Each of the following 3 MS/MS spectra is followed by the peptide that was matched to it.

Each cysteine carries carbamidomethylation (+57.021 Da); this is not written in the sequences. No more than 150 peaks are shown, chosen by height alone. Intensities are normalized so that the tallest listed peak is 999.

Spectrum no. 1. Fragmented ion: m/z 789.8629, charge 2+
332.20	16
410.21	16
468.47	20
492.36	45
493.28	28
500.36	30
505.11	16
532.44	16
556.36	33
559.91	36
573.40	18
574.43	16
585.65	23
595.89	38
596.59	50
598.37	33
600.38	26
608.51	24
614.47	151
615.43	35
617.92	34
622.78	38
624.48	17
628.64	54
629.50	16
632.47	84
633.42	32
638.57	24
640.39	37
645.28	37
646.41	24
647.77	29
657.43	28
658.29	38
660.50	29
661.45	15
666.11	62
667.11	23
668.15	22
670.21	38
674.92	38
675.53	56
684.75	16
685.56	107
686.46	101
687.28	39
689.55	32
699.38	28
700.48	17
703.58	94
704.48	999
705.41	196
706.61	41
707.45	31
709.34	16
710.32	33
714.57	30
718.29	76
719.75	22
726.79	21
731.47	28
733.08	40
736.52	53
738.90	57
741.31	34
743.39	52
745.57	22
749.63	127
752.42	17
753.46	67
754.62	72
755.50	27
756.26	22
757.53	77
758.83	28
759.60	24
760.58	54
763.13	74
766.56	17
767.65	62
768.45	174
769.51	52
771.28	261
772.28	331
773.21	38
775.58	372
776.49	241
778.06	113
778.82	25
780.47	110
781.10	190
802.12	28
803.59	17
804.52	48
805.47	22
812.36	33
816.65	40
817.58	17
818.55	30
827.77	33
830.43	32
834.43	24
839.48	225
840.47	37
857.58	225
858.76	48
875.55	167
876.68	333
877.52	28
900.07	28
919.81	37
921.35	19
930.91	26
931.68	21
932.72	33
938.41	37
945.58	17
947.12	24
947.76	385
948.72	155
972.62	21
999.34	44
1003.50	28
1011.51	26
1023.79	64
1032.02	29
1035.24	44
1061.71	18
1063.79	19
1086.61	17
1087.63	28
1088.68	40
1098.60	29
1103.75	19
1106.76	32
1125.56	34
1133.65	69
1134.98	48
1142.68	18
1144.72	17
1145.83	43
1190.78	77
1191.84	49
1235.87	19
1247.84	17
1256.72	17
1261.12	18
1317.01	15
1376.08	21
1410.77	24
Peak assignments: 492.36: y4, 614.47: b6-H2O, 615.43: b6-H2O iso1, 632.47: b6, 633.42: b6 iso1, 685.56: b7-H2O, 703.58: b7, 704.48: y6, 705.41: y6 iso1, 757.53: y7-H2O, 775.58: y7, 776.49: y7 iso1, 781.10: precursor-H2O²⁺, 804.52: b8, 805.47: b8 iso1, 857.58: b9-H2O, 858.76: b9-H2O iso1, 875.55: b9, 876.68: y8, 877.52: y8 iso1, 947.76: y9, 948.72: y9 iso1, 972.62: b10, 1087.63: b11, 1133.65: y10, 1144.72: b12, 1190.78: y11, 1191.84: y11 iso1
Peptide candidates:
1) ETTGGWATAPDGPYR, 99%
Molecular formula: C69H99N19O24 | Calculated mass: 1577.7110 Da

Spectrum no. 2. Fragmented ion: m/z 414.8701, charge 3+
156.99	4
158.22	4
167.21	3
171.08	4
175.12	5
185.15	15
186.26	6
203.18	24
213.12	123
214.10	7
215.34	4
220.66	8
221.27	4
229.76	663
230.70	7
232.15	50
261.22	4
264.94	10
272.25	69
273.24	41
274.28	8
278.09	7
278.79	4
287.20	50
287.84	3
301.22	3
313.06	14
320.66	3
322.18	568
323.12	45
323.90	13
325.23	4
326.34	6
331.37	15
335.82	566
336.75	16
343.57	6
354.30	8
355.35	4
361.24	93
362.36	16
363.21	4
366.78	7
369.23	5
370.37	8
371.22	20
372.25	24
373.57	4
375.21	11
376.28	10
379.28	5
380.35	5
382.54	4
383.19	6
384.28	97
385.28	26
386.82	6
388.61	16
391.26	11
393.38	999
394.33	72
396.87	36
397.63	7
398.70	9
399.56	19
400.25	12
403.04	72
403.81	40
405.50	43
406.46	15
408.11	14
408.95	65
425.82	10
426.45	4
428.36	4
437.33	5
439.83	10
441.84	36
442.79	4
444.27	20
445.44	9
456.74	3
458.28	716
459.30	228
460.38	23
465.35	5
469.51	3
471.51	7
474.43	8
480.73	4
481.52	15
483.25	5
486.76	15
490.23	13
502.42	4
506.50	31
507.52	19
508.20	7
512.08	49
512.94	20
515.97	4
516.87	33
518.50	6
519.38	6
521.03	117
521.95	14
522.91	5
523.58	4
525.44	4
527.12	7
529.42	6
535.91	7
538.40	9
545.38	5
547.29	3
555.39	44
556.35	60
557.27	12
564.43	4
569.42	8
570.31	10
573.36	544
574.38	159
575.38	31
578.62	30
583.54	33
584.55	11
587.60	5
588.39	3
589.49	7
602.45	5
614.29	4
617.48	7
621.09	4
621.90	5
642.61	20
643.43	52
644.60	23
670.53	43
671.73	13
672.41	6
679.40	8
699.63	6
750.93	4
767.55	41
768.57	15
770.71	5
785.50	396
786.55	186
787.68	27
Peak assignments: 203.18: b2, 229.76: y4²⁺, 232.15: y2, 335.82: y6²⁺ or b6²⁺, 361.24: y3, 362.36: y3 iso1, 384.28: b7-H2O²⁺, 393.38: b7²⁺, 441.84: b8²⁺, 444.27: b4, 458.28: y4, 459.30: y4 iso1, 521.03: y9²⁺, 573.36: y5 or b5, 785.50: b7, 786.55: b7 iso1
Peptide candidates:
1) SDKLEPDPEGR, 99%
Molecular formula: C51H83N15O21 | Calculated mass: 1241.5888 Da

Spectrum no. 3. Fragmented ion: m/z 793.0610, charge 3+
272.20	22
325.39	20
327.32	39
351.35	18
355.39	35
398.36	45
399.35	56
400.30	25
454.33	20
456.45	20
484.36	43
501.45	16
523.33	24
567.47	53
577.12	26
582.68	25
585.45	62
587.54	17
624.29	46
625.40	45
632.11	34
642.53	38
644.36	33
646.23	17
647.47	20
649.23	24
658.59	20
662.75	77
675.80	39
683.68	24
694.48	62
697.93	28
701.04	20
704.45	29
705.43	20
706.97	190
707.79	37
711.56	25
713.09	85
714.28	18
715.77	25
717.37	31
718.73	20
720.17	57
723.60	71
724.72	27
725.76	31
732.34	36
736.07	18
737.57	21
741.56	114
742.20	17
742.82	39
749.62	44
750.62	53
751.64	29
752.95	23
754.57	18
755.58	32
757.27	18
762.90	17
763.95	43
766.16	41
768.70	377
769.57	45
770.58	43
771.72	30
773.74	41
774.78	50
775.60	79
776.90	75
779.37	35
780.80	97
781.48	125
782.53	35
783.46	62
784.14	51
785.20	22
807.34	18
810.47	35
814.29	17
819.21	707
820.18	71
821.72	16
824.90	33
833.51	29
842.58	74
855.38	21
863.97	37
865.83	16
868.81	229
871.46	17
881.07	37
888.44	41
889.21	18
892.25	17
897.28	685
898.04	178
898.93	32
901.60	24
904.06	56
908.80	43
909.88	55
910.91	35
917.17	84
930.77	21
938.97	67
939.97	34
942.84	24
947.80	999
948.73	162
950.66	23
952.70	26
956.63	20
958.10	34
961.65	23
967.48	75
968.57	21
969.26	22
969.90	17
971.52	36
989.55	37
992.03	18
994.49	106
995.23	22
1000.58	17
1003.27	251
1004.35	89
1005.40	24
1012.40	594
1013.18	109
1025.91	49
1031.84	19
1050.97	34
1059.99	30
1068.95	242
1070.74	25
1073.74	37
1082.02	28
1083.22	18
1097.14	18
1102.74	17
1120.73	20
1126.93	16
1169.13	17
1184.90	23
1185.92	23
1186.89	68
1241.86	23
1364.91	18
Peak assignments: 484.36: b5, 713.09: y20³⁺, 741.56: b8, 768.70: y14²⁺, 819.21: y15²⁺, 833.51: y7, 842.58: b9, 868.81: y16²⁺, 897.28: y17²⁺, 947.80: y18²⁺, 1003.27: y19-H2O²⁺, 1012.40: y19²⁺, 1068.95: y20²⁺
Peptide candidates:
1) AGLLETGVTPDNGATFDHIYGTK, 99%
Molecular formula: C105H161N27O36 | Calculated mass: 2376.1598 Da

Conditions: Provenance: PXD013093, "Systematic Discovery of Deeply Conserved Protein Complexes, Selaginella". The specimen is from Selaginella moellendorffii. Sample details: run type: fraction series; material: green tissue; extract: native protein extract, size exclusion chromatography; fraction: SEC fraction 33. Digestion was done with trypsin. Data were collected on Orbitrap Fusion Lumos. Fragment tolerance: 0.5 m/z.